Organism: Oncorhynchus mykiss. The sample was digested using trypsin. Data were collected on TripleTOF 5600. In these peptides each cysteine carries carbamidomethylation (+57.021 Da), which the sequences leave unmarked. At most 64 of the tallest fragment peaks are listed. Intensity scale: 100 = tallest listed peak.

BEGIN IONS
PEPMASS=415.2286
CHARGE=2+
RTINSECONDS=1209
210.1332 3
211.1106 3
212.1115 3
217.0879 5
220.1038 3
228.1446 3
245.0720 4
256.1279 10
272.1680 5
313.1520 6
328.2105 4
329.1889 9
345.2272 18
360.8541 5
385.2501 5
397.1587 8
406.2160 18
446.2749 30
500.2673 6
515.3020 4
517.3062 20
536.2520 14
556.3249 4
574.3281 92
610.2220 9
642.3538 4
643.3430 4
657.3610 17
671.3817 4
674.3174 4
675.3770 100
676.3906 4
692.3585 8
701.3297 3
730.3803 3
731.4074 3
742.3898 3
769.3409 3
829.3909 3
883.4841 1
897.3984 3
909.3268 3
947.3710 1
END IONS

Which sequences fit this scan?
GPTGATGLR
Assignment confidence: high, 99%

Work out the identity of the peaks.
675.3770 is y7, 574.3281 is y6, 446.2749 is y4, 517.3062 is y5, 345.2272 is y3, 657.3610 is y7-H2O, 256.1279 is b3, 329.1889 is y7-H2O(2+), 313.1520 is b4, 556.3249 is y6-H2O

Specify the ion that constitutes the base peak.
The identity of the m/z 675.3770 peak is y7: the last 7 residues (TGATGLR), charge 1+.

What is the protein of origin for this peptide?
Collagen alpha-2(I) chain (col1a2, O93484), residues 505 to 513; number of other genes with the same peptide: 6.

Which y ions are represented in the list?
y3, y4, y5, y6 and y7.

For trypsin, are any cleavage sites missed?
None.